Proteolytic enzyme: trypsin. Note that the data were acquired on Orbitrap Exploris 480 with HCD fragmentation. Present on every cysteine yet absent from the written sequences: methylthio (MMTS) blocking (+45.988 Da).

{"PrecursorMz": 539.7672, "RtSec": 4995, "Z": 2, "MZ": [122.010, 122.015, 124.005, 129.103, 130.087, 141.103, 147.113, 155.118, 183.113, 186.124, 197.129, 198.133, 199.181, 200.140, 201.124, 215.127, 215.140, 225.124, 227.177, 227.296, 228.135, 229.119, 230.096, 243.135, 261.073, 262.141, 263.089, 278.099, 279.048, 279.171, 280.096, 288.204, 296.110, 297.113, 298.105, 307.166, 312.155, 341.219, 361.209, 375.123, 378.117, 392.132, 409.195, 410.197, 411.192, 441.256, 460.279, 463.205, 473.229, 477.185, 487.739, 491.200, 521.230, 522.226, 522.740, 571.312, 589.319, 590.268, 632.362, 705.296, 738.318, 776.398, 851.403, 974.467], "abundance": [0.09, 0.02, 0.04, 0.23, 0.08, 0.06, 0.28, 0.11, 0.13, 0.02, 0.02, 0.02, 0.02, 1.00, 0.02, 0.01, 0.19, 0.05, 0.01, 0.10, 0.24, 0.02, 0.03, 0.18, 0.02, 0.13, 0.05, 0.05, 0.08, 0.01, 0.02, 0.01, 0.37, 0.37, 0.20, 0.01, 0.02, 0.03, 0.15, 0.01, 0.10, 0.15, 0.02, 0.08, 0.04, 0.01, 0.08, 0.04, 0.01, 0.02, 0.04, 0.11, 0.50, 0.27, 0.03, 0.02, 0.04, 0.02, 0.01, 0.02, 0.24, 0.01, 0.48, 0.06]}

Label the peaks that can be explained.
  147.113 y1 +K
  262.141 y2 +D
  361.209 y3 +V
  460.279 y4 +V
  589.319 y5 +E
  738.318 y6 +C
  851.403 y7 +L
  228.135 b2 +NI
  341.219 b3 +L
  129.103 y1-H2O
  130.087 y1-NH3
  571.312 y5-H2O
  200.140 a2
  378.117 CEV internal
  392.132 LCE internal
  477.185 CEVV internal
  491.200 LCEV internal

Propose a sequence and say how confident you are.
NILCEVVDK [99%]

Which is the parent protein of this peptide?
UspA domain-containing protein (C24_LOCUS11137, A0A5S9X7V0), residues 142 to 150; number of other genes with the same peptide: 2.

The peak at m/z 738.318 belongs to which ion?
Ion: y6. m/z: 738.318. Corresponds to the last 6 residues (CEVVDK), charge 1+.

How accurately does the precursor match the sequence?
Compared with the calculated m/z (539.7672), the error amounts to 0.0 ppm.

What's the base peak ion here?
m/z 200.140 is a2: the first 2 residues (NI), charge 1+, minus CO.